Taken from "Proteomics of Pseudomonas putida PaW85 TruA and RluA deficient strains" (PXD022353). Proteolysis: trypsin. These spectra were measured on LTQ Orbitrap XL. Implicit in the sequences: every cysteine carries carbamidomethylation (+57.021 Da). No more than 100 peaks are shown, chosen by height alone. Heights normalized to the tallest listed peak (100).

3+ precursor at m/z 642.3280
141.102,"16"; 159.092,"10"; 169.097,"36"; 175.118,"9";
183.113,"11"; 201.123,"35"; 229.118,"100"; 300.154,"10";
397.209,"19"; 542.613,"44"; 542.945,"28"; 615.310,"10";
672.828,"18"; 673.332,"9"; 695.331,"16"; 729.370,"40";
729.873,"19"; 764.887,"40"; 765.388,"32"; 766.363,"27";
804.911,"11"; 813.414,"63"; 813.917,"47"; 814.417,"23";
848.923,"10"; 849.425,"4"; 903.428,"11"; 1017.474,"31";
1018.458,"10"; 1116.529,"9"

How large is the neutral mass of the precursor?
First m/z − 1.00728, then × 3: 1923.962 Da.

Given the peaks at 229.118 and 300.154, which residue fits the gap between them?
The spacing comes out at 71.036. That corresponds to alanine (A), residue mass 71.037.

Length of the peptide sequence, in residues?
Peptide length = 17 residues.

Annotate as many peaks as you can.
- y1 +R, 175.118
- y5, 695.331
- y6 +A, 766.363
- y7 +H, 903.428
- y8 +N, 1017.474
- y9 +V, 1116.529
- y10++ +L, 615.310
- y11++ +D, 672.828
- y12++ +L, 729.370
- y13++ +A, 764.887
- y14++ +P, 813.414
- y14+++, 542.613
- y15++ +A, 848.923
- b2 +LD, 229.118
- b3 +A, 300.154
- b4 +P, 397.209
- y14-NH3++, 804.911
- a2, 201.123
- int. AP-CO, 141.102
- int. AP, 169.097
- y14+++ iso1, 542.945
- y11++ iso1, 673.332
- y12++ iso1, 729.873
- y13++ iso1, 765.388
- y14++ iso1, 813.917
- y14++ iso2, 814.417
- y15++ iso1, 849.425

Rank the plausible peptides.
LDAPALDLVNHANVFCR
Conf.: 0.99